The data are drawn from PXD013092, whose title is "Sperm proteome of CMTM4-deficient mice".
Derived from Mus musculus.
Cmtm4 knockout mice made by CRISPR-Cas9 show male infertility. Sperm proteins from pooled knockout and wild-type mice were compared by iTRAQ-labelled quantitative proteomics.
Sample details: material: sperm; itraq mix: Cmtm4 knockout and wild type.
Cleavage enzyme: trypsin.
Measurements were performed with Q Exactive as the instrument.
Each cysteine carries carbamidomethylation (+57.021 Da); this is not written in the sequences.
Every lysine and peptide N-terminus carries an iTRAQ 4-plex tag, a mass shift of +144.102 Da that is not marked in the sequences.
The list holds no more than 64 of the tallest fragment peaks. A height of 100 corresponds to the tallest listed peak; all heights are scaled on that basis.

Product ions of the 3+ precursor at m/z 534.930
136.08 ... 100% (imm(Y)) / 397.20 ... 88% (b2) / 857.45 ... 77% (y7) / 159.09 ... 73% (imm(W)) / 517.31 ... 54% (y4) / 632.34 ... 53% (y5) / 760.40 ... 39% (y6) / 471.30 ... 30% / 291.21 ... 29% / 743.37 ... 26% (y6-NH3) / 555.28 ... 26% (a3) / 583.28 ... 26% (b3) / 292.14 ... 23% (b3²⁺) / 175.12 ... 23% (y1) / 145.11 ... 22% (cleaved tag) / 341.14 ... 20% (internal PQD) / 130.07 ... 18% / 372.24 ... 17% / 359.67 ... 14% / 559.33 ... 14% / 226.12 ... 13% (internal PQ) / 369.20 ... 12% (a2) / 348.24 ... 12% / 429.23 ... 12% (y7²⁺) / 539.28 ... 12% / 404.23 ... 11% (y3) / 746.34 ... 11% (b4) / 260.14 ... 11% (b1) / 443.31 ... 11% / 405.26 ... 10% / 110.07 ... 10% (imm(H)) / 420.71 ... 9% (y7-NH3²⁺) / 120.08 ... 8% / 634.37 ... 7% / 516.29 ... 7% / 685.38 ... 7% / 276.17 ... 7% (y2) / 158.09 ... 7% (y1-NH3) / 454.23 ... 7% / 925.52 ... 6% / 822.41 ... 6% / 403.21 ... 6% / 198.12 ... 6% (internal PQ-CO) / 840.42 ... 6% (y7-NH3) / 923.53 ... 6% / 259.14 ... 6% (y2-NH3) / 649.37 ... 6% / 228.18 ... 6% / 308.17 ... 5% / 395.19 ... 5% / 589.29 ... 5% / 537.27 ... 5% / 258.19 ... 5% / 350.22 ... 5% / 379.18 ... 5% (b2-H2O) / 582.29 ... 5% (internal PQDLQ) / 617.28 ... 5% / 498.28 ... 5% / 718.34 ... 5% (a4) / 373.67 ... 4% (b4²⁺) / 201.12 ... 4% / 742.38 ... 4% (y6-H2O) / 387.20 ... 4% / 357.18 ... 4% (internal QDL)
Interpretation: DHWYPQDLQTR
Estimated confidence: firm, 99%
Formula: C69[13C]3H103N20[15N]O21
Calculated monoisotopic mass: 1601.7708 Da
Intensity explained: 74%
Measured neutral mass: 1601.768 Da
Termini: one end was not made by the enzyme
Residues whose order the peaks leave open: none